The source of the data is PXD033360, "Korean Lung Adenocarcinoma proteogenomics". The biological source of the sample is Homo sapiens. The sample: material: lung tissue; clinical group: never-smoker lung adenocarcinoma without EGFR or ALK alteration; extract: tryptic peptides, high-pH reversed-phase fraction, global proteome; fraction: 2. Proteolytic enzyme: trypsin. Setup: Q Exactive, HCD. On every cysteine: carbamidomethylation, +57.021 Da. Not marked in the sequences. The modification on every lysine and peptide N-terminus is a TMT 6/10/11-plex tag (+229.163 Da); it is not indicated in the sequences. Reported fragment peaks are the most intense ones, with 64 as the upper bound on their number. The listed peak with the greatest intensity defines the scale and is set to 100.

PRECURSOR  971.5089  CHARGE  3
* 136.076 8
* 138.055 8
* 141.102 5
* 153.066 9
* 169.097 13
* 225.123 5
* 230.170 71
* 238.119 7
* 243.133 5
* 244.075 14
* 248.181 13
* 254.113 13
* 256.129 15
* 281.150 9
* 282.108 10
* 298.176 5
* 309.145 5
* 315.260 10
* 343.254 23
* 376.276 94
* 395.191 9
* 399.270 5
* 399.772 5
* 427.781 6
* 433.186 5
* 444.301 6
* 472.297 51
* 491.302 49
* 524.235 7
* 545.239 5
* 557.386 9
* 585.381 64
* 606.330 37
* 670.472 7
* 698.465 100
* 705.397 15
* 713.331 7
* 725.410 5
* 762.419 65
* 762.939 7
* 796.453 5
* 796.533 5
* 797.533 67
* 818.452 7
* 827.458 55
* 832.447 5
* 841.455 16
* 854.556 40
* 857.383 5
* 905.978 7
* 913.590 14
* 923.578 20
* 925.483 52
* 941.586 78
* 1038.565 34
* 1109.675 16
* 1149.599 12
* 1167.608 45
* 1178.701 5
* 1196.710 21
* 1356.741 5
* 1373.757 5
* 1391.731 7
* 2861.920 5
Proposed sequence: LELLVGSPASCM[Oxidation]ELELYGVDDK
Assignment confidence: 99%
Competing matches: none
Intensity explained: 80%
Bonds covered: 18 of 21
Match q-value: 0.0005
Protein's organism: Homo sapiens
Neutral mass: 2911.505 Da
Identified fragments: 136.076 = immonium Y, 141.102 = int. PA-CO, 169.097 = int. PA, 225.123 = int. EL-H2O, 230.170 = tag ion, 238.119 = int. SPA-H2O, 243.133 = int. EL, 256.129 = int. SPA, 315.260 = a1, 343.254 = b1, 376.276 = y1, 444.301 = a2, 472.297 = b2, 491.302 = y2, 557.386 = a3, 585.381 = b3, 606.330 = y3, 670.472 = a4, 698.465 = b4, 705.397 = y4, 762.419 = y5, 797.533 = b5, 854.556 = b6, 913.590 = a7, 923.578 = b7-H2O, 925.483 = y6, 941.586 = b7, 1038.565 = y7, 1109.675 = b9, 1149.599 = y8-H2O, 1167.608 = y8, 1178.701 = b10-H2O, 1196.710 = b10, 1356.741 = b11, 1391.731 = y10-H2O